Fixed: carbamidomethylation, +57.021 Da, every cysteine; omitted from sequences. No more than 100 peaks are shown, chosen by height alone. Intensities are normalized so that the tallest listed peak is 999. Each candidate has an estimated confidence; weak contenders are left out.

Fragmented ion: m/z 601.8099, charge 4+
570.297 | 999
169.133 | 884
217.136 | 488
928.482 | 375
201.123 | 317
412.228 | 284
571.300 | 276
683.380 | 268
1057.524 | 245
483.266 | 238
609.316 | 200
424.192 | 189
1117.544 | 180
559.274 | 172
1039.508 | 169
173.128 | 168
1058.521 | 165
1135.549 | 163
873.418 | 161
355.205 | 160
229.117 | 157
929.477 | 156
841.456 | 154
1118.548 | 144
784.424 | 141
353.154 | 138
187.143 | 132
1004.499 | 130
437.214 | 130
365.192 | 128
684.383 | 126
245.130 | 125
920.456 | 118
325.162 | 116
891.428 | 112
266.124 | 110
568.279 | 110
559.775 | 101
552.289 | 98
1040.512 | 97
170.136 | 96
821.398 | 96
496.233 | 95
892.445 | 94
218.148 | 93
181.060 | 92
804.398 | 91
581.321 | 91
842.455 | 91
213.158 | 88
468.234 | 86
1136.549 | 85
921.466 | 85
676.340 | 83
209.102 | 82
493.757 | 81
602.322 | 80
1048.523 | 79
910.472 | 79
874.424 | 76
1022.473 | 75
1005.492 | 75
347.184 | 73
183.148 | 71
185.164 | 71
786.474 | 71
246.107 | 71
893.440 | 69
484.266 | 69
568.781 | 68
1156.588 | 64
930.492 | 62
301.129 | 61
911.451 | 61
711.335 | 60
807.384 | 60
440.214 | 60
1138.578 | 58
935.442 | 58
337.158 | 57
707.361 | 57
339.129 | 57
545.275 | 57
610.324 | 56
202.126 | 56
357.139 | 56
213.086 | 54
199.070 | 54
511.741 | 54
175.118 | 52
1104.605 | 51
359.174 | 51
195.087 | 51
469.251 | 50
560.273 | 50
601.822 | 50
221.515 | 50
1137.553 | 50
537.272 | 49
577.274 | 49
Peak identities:
mz,ion
218.148,y2
355.205,y3
412.228,y4
483.266,y5
570.297,y6
683.380,y7
784.424,y8
841.456,y9
928.482,y10
1057.524,y11
1156.588,y12
245.130,b2
359.174,b3
609.316,b5
821.398,b7
920.456,b8
1048.523,b9
1135.549,b10
568.279,b10(2+)
201.123,y2-NH3
552.289,y6-H2O
910.472,y10-H2O
911.451,y10-NH3
1039.508,y11-H2O
1138.578,y12-H2O
1117.544,b10-H2O
559.274,b10-H2O(2+)
217.136,a2
581.321,a5
185.164,int. LV-CO
195.087,int. GH
209.102,int. HA
213.086,int. PD
213.158,int. LV
229.117,int. VE
246.107,int. SGT
266.124,int. AGH
337.158,int. AGHA
353.154,int. SAGH
365.192,int. NLH
440.214,int. PDVQ
496.233,int. MNLH
202.126,y2-NH3+i
484.266,y5+i
559.775,b10-H2O(2+)+i
560.273,b10-H2O(2+)+2i
568.781,b10(2+)+i
571.300,y6+i
610.324,b5+i
684.383,y7+i
842.455,y9+i
921.466,b8+i
929.477,y10+i
1040.512,y11-H2O+i
1058.521,y11+i
1118.548,b10-H2O+i
1136.549,b10+i
1137.553,b10+2i
Matches:
1) LMNLHPDVQSLVESGTISAGHAK [confident]
Theoretical neutral mass: 2403.2216 Da | Mass error: -4.6 ppm | Bonds covered: 18 of 22 | Protein's organism: Nitrospira moscoviensis | Precursor neutral mass: 2403.210 Da

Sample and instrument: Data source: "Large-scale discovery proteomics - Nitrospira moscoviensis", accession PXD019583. Source organism: Nitrospira moscoviensis. Recorded for this sample: run type: fraction series; strain: M-1; genome: NZ_CP011801.1; material: cells; medium: NOB mineral salts medium with nitrite; setting: membrane bioreactor, steady state; extract: soluble protein fraction, high pH reversed-phase fractionated; fraction: high pH fraction 7. The digest was prepared with trypsin. The data come from Q Exactive.